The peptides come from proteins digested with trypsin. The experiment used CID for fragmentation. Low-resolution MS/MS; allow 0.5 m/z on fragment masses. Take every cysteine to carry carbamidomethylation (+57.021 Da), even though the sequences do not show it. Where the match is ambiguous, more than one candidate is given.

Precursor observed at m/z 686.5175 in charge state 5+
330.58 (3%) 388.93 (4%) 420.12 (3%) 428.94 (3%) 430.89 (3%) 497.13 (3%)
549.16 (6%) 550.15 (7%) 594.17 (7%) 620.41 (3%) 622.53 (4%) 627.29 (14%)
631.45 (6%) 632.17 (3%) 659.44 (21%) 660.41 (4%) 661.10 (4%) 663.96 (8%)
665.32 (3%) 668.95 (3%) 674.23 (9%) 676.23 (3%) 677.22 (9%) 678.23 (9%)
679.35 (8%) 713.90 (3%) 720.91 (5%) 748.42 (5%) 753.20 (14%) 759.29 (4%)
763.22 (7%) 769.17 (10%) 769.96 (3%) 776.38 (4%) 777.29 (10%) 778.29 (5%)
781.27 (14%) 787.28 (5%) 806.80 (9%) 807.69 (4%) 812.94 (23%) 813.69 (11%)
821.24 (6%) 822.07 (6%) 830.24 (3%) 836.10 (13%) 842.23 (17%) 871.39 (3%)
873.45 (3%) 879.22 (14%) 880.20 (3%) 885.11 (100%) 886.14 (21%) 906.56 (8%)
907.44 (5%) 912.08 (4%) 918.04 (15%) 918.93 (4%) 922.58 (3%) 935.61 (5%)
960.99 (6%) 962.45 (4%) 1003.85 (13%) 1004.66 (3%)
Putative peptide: ESEKENYLSEHCPPLHIPGSMSEVQELCK isolated at M+1, probability 0.85
Modifications: only the fixed ones; Calculated mass: 3426.5530 Da; Neutral mass: 3427.551 Da (M+1 peak); Residues the ladder does not order: E1-S20, M21-E23, L27-K29
Peaks accounted for: 420.12 y(3); 549.16 y(4); 659.44 y(5)-H2O; 660.41 y(5)-H2O+i; 677.22 y(5); 769.17 b(20)³⁺; 776.38 y(6); 885.11 b(23)³⁺; 918.04 b(24)³⁺; 1003.85 b(26)³⁺